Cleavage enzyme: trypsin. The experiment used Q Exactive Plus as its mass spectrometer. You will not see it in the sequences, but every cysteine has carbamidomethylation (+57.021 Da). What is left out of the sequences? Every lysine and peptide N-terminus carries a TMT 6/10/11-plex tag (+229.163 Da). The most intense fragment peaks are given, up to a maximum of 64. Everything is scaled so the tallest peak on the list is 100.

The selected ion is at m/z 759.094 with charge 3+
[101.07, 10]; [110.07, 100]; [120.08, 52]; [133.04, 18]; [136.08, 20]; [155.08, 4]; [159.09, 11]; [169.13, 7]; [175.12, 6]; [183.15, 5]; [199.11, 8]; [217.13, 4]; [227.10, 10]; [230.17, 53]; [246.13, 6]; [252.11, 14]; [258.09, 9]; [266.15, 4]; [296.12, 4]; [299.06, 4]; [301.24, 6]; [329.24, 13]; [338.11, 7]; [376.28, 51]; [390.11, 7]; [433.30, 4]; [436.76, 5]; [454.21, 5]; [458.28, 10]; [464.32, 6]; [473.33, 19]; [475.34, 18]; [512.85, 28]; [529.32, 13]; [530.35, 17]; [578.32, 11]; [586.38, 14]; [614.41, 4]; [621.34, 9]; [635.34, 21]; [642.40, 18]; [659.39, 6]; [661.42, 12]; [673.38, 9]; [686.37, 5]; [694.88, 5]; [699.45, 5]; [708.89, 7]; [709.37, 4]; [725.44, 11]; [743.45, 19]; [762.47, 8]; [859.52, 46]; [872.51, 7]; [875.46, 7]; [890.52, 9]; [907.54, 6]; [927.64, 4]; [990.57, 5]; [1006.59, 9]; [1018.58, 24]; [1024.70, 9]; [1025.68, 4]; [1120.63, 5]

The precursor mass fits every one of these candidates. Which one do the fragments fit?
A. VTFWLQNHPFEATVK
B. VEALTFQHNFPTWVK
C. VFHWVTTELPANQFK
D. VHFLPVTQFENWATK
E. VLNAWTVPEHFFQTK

Option: B; peptide: VEALTFQHNFPTWVK. Tally of matched b and y ions: 3 for A, 17 for B, 2 for C, 2 for D and 2 for E.

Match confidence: 99%
Annotation: imm(Q) at 101.07, imm(H) at 110.07, imm(F) at 120.08, imm(W) at 159.09, int PT at 199.11, tag ion at 230.17, int HN at 252.11, a1+ at 301.24, b1+ at 329.24, y1+ at 376.28, b2+ at 458.28, y2+ at 475.34, b3+ at 529.32, b8++ at 578.32, a4+ at 614.41, b9++ at 635.34, b4+ at 642.40, y3+ at 661.42, b10++ at 708.89, b5-H2O+ at 725.44, b5+ at 743.45, y4+ at 762.47, y5+ at 859.52, b6-H2O+ at 872.51, b6+ at 890.52, y6+ at 1006.59, b7+ at 1018.58, y7+ at 1120.63